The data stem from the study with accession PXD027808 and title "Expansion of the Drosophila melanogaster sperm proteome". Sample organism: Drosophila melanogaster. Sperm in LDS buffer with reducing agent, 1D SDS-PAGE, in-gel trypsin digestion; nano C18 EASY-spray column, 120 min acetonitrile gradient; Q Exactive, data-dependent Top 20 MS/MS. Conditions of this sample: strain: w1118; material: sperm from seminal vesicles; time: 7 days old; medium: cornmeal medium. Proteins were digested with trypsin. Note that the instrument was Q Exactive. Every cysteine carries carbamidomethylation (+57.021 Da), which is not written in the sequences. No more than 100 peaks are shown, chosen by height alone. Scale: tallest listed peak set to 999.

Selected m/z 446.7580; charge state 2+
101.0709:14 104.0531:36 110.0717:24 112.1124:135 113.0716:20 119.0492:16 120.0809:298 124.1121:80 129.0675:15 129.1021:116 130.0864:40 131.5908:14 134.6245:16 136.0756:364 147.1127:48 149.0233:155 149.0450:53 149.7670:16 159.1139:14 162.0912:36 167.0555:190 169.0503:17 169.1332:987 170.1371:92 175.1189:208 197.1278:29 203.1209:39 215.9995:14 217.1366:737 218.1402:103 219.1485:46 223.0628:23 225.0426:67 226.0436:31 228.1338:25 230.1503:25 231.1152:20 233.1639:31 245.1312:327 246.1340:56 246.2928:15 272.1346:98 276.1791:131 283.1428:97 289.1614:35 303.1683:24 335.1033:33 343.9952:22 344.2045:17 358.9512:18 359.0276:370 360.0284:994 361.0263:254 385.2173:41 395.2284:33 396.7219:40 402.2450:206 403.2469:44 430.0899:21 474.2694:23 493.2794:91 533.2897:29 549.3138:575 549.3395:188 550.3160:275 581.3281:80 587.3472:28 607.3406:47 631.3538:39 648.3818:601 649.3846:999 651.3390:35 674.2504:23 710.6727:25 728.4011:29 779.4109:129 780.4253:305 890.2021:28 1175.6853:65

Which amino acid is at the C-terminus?
It is arginine (R).

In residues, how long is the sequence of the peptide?
A total of 7 residues.

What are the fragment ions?
175.1189 [y(1) +R], 289.1614 [y(2) +N], 402.2450 [y(3) +I], 549.3138 [y(4) +F], 648.3818 [y(5) +V], 245.1312 [b(2) +LM], 272.1346 [y(2)-NH3], 385.2173 [y(3)-NH3], 631.3538 [y(5)-NH3], 217.1366 [a(2)], 474.2694 [int(VFIN)], 104.0531 [M immonium], 120.0809 [F immonium], 218.1402 [a(2) isotope], 246.1340 [b(2) isotope], 403.2469 [y(3) isotope], 550.3160 [y(4) isotope]

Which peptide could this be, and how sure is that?
LMVFINR (0.99)